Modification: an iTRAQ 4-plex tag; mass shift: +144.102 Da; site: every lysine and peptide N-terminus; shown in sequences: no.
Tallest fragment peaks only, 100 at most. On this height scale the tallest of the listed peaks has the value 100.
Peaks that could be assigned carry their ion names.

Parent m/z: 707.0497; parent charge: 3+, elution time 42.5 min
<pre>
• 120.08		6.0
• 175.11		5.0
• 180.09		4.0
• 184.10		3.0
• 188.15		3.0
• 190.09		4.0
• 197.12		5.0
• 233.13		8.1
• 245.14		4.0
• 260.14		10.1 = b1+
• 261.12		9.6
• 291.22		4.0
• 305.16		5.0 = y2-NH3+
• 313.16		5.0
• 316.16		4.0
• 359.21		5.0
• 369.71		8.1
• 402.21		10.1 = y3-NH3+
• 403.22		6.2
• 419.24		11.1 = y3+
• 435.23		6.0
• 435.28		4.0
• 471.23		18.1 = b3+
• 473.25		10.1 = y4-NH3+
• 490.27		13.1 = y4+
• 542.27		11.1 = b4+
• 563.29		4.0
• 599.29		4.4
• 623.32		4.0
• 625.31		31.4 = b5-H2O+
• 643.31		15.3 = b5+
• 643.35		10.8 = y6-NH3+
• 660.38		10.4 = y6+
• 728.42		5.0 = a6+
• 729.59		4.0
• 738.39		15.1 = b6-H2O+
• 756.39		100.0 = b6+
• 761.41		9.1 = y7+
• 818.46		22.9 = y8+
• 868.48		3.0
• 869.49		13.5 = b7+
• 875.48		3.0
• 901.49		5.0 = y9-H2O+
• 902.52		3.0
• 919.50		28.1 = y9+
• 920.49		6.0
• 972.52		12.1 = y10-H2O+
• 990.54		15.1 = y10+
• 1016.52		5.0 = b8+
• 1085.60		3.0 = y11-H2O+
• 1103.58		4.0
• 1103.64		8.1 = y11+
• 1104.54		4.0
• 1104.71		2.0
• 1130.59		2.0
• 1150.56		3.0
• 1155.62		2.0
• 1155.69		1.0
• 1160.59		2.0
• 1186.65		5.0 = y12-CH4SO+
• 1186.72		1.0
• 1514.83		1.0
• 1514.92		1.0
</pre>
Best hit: DPNATIIM[Oxidation]LATGTGIAPFR 99%
Modified residues: oxidation on M8
Calculated mass: 2118.1265 Da
Precursor mass error: +0.4 ppm
Share of listed intensity explained: 73%
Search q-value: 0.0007
Neutral mass: 2118.127 Da

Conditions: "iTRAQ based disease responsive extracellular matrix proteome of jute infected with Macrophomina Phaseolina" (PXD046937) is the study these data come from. organism=Corchorus olitorius. Recorded for this sample: run type: fraction series; material: seedling extracellular matrix; extract: CaCl2-extracted cell wall proteins; itraq mix: uninfected control (114), Macrophomina phaseolina infected 24 h (115), 48 h (116), 96 h (117); fraction: SCX fraction 6. Protein cleavage by trypsin. These spectra were measured on TripleTOF 6600.